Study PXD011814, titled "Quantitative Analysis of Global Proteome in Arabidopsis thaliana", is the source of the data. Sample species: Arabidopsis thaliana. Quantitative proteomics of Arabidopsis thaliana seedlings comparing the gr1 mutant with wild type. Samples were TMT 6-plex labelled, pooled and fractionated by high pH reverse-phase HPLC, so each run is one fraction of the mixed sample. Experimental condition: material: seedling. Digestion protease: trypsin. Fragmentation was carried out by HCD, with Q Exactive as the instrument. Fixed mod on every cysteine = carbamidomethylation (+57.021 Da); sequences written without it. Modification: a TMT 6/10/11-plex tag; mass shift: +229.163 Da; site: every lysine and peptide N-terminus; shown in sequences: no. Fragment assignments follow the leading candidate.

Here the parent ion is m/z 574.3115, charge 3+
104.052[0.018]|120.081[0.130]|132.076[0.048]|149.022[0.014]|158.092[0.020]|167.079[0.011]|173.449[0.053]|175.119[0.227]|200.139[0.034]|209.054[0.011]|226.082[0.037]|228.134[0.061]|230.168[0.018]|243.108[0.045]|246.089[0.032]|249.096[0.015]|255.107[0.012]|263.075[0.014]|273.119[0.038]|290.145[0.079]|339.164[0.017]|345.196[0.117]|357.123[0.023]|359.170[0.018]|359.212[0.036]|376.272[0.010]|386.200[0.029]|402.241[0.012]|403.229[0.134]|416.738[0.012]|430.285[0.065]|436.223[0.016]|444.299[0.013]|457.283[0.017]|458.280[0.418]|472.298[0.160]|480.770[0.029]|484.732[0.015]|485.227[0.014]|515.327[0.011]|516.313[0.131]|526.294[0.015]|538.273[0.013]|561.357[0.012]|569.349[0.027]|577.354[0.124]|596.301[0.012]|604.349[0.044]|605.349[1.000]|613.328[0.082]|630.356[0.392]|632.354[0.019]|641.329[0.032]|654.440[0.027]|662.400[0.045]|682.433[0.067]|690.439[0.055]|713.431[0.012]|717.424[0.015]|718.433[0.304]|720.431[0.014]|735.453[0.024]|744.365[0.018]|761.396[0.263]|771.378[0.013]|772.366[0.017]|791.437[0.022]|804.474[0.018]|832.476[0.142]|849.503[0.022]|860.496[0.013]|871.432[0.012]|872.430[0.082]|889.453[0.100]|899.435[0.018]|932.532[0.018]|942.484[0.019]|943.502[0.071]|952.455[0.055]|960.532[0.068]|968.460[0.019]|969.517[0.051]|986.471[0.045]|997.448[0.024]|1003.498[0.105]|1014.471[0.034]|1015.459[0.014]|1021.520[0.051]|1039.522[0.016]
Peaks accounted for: {"y1 +R": 175.119, "y2 +D": 290.145, "y3 +L": 403.229, "y4 +L": 516.313, "y5 +N": 630.356, "y6 +M": 761.396, "y7 +Q": 889.453, "y8 +N": 1003.498, "b1 +D": 345.196, "b2 +L": 458.280, "b3 +F": 605.349, "b4 +I": 718.433, "b5 +N": 832.476, "b6 +Q": 960.532, "y1-NH3": 158.092, "y2-NH3": 273.119, "y3-NH3": 386.200, "y5-NH3": 613.328, "y6-NH3": 744.365, "y7-NH3": 872.430, "y7-H2O²⁺": 436.223, "y8-NH3": 986.471, "b6-NH3": 943.502, "a2": 430.285, "a3": 577.354, "a4": 690.439, "internal IN-CO": 200.139, "internal IN": 228.134, "internal NQ": 243.108, "internal MN": 246.089, "imm M": 104.052, "imm F": 120.081, "intact tag": 230.168}
Candidate: DLFINQMNLLDR
Confidence in the match: 99%
Lower-ranked matches: n/a
Calculated mass: 1719.9181 Da | Explained intensity: 76% | Cleavages seen: 11 of 11 | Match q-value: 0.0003 | Neutral mass: 1719.913 Da | Order not fixed by the main ion series: none